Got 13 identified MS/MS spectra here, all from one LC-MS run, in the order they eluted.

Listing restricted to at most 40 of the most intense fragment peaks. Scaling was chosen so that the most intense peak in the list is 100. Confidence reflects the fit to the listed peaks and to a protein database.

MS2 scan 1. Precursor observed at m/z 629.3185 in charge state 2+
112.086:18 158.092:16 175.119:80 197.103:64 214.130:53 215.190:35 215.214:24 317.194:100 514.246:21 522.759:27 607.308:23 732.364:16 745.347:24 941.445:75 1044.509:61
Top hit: GRPNTQATDAAR
Conf.: 90%
Fragment annotation: 112.09 imm(R-17), 158.09 y1-17, 175.12 y1, 197.10 b2-17, 214.13 b2, 317.19 y3, 514.25 y10-17^2, 522.76 y10^2, 732.36 y7, 941.45 b9, 1044.51 y10

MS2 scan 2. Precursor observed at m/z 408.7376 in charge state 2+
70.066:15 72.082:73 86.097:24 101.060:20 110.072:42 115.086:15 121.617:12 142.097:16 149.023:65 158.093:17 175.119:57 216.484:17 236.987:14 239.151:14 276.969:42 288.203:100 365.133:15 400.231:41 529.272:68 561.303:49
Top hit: VRSGELR
Conf.: 98%
Fragment annotation: 72.08 imm(V), 86.10 imm(L/I), 158.09 y1-17, 175.12 y1, 239.15 b2-17, 288.20 y2, 400.23 b4, 529.27 b5, 561.30 y5

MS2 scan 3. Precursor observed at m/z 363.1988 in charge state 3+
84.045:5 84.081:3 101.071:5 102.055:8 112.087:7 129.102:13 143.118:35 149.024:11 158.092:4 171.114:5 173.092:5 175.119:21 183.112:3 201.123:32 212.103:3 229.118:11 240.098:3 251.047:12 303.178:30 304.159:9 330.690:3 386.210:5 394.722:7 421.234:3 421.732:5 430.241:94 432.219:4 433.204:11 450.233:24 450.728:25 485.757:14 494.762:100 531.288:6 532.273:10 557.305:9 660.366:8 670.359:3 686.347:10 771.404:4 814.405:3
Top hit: VEATRVEQR
Conf.: 99%
Fragment annotation: 84.05 imm(E-18), 101.07 imm(Q), 102.06 imm(E), 112.09 imm(R-17), 158.09 y1-17, 173.09 int AT, 175.12 y1, 201.12 a2, 229.12 b2, 303.18 y2, 386.21 y6-17^2, 394.72 y6^2, 421.23 y7-18^2, 421.73 y7-17^2, 430.24 y7^2, 432.22 y3, 485.76 y8-18^2, 494.76 y8^2, 531.29 y4, 557.31 b5, 670.36 y5-17, 771.40 y6-17

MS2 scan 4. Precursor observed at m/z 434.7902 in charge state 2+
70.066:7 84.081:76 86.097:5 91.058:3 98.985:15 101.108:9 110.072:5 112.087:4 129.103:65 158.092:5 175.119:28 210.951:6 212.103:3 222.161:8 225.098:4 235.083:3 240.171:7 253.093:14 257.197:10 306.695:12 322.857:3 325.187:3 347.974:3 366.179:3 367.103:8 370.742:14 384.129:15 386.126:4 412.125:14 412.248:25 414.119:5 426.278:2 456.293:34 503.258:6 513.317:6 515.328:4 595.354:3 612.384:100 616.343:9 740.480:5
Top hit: KKPNILR
Conf.: 99%
Fragment annotation: 70.07 imm(P), 84.08 imm(K-17), 86.10 imm(L/I), 101.11 a1, 112.09 imm(R-17), 158.09 y1-17, 175.12 y1, 240.17 b2-17, 257.20 b2, 306.70 y5^2, 325.19 int PNI, 370.74 y6^2, 426.28 parent-17^2, 515.33 y4, 595.35 y5-17, 612.38 y5, 740.48 y6

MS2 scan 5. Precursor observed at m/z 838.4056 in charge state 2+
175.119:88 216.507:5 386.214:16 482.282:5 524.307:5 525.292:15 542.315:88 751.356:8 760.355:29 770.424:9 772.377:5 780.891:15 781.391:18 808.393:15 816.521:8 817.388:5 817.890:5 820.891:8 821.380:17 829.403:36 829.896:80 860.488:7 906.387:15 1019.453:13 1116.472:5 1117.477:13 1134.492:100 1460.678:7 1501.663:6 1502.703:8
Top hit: DNGHGGRPDLDPNRR
Conf.: 90%
Fragment annotation: 175.12 y1, 524.31 y4-18, 525.29 y4-17, 542.32 y4, 751.36 b14^2, 770.42 y6, 772.38 y14-17^2, 780.89 y14^2, 781.39 y14^2 M+1, 829.40 parent-18^2, 829.90 parent-17^2, 906.39 b9, 1019.45 b10, 1116.47 b11-18, 1117.48 b11-17, 1134.49 b11, 1501.66 b14

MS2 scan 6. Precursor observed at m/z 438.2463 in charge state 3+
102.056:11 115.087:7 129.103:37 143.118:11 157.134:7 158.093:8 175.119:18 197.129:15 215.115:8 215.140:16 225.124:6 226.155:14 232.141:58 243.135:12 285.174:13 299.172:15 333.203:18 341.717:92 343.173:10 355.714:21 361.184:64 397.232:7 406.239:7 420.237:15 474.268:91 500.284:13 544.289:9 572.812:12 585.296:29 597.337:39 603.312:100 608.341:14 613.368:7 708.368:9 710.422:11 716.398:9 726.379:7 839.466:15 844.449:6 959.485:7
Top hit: PKKDGAIEIEGR
Conf.: 99%
Fragment annotation: 102.06 imm(E), 158.09 y1-17, 175.12 y1, 215.12 y2-17, 215.14 int IE-28, 225.12 int IE-18, 226.16 b2, 232.14 y2, 243.14 int IE, 299.17 b6^2, 343.17 y3-18, 355.71 b7^2, 361.18 y3, 420.24 b8^2, 474.27 y4, 544.29 y10^2, 585.30 y5-18, 597.34 b6, 603.31 y5, 608.34 y11^2, 710.42 b7, 716.40 y6, 839.47 b8, 844.45 y8, 959.49 y9

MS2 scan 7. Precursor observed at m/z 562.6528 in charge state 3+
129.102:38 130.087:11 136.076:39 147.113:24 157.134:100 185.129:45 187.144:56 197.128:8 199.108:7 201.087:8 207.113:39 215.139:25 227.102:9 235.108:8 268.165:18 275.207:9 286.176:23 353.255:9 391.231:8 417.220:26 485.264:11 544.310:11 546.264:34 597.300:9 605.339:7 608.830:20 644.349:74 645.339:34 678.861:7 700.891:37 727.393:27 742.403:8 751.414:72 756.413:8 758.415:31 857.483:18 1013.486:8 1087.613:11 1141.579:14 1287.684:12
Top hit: ALTLAEEESRPTLKK
Conf.: 99%
Fragment annotation: 129.10 y1-18, 130.09 y1-17, 147.11 y1, 157.13 a2, 185.13 b2, 187.14 int LT-28, 197.13 int LT-18, 199.11 int PT, 201.09 int AE, 215.14 int LT, 268.17 b3-18, 275.21 y2, 286.18 b3, 544.31 y9^2, 608.83 y10^2, 644.35 y11^2, 700.89 y12^2, 742.40 y13-18^2, 751.41 y13^2, 1087.61 y9, 1287.68 y11
Further peaks fit a co-eluting peptide: AYPEQNKVLVEGANR (3+), giving 235.11 b2, 417.22 y4, 546.26 y5, 758.42 y7, 857.48 y8

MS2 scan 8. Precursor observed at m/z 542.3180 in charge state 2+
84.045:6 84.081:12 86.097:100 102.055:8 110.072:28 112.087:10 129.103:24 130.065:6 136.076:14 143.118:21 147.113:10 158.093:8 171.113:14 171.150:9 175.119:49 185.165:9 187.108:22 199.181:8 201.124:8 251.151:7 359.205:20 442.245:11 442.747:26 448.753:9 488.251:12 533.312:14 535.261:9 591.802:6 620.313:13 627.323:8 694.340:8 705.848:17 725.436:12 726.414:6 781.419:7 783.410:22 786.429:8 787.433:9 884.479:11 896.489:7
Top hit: GLLGVREPSR
Conf.: 90%
Fragment annotation: 84.05 imm(E-18), 86.10 imm(L/I), 102.06 imm(E), 112.09 imm(R-17), 143.12 a2, 158.09 y1-17, 171.11 b2, 175.12 y1, 359.21 y3, 442.25 int GVRE, 448.75 y8-17^2, 488.25 y4, 533.31 parent-18^2, 627.32 y5-17, 725.44 b7, 783.41 y7-17, 896.49 y8-17

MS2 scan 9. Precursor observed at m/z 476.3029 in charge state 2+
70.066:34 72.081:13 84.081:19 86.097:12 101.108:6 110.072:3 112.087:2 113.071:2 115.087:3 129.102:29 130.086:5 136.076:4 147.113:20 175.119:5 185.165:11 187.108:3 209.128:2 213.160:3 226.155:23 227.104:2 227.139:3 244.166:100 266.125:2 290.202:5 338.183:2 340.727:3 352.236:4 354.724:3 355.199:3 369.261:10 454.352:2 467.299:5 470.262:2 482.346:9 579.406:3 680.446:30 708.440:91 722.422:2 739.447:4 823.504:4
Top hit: VIRLPEPK
Conf.: 99%
Fragment annotation: 70.07 imm(P), 72.08 imm(V), 84.08 imm(K-17), 86.10 imm(L/I), 101.11 imm(K), 112.09 imm(R-17), 129.10 y1-18, 130.09 y1-17, 147.11 y1, 185.17 a2, 213.16 b2, 226.16 y2-18, 227.10 int PE, 227.14 y2-17, 244.17 y2, 290.20 b5^2, 352.24 b3-17, 354.72 b6^2, 355.20 y3-18, 369.26 b3, 454.35 a4, 467.30 parent-18^2, 470.26 y4, 482.35 b4, 680.45 a6, 708.44 b6, 722.42 y6-17, 739.45 y6

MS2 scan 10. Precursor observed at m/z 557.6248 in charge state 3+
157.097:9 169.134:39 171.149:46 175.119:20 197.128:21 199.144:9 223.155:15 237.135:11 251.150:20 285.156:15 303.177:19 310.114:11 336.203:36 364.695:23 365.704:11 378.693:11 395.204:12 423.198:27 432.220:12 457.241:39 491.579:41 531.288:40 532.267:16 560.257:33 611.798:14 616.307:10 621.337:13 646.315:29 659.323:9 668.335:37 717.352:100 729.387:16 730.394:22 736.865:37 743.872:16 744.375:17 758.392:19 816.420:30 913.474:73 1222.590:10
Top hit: VVHLGDHPVADVEGAR
Conf.: 99%
Fragment annotation: 169.13 int PV-28, 171.15 a2, 175.12 y1, 197.13 int PV, 199.14 b2, 223.16 int HL-28, 237.14 int VH, 251.15 int HL, 303.18 y3, 310.11 int GDH, 336.20 b3, 423.20 int HLGD, 432.22 y4, 457.24 y9^2, 491.58 y14^3, 531.29 y5, 611.80 y12^2, 621.34 b6, 646.32 y6, 668.34 y13^2, 717.35 y7, 730.39 a7, 736.87 y14^2, 758.39 b7, 816.42 y8, 913.47 y9, 1222.59 y12

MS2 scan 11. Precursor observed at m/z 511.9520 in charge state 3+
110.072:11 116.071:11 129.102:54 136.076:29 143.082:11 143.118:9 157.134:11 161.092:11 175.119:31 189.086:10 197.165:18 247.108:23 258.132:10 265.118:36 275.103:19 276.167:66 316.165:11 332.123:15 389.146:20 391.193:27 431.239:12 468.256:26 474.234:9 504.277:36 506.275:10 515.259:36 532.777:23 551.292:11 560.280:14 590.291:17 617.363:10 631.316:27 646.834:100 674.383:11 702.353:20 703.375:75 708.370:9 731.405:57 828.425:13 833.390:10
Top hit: KILDEIRDGTFAR
Conf.: 99%
Fragment annotation: 175.12 y1, 468.26 y8^2, 506.28 parent-17^3, 532.78 y9^2, 551.29 y5, 590.29 y10^2, 646.83 y11^2, 703.38 y12^2
Further peaks fit a co-eluting peptide: EYGGLLDTR (2+), giving 276.17 y2, 391.19 y3, 504.28 y4, 617.36 y5, 674.38 y6, 731.41 y7

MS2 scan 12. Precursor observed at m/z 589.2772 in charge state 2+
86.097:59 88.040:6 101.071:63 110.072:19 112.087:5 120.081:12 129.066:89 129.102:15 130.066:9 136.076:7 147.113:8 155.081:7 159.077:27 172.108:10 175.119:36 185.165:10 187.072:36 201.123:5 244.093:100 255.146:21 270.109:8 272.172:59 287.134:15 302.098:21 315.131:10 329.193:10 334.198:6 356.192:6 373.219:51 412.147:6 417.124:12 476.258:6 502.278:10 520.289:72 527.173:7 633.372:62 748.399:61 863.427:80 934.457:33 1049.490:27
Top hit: GADADDLFTPR
Conf.: 99%
Fragment annotation: 86.10 imm(L/I), 88.04 imm(D), 101.07 a2, 112.09 imm(R-17), 120.08 imm(F), 129.07 b2, 159.08 int AD-28, 175.12 y1, 187.07 int AD, 244.09 b3, 255.15 y2-17, 272.17 y2, 287.13 a4, 302.10 int DAD, 315.13 b4, 356.19 y3-17, 373.22 y3, 412.15 b5-18, 417.12 int DADD, 502.28 y4-18, 520.29 y4, 527.17 b6-18, 633.37 y5, 748.40 y6, 863.43 y7, 934.46 y8, 1049.49 y9

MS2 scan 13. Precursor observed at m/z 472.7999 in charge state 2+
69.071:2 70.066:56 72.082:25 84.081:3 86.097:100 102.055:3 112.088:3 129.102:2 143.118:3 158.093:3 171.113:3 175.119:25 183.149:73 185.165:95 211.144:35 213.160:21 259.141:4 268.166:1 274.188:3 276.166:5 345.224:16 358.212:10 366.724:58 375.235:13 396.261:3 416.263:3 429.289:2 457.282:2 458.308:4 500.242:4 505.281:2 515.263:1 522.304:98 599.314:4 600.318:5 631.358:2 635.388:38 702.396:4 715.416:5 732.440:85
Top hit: VIPLFVTR
Conf.: 99%
Fragment annotation: 70.07 imm(P), 72.08 imm(V), 86.10 imm(L/I), 112.09 imm(R-17), 158.09 y1-17, 175.12 y1, 183.15 int IP-28, 185.17 a2, 211.14 int IP, 213.16 b2, 259.14 y2-17, 276.17 y2, 358.21 y3-17, 366.72 y6^2, 375.24 y3, 457.28 int PLFV, 505.28 y4-17, 522.30 y4, 635.39 y5, 715.42 y6-17, 732.44 y6

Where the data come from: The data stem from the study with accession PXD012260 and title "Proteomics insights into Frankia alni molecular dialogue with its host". Taxonomy: Frankia alni ACN14a. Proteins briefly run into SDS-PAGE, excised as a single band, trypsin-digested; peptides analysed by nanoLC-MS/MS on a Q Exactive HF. Experimental condition: strain: ACN14a. Proteolytic enzyme: trypsin.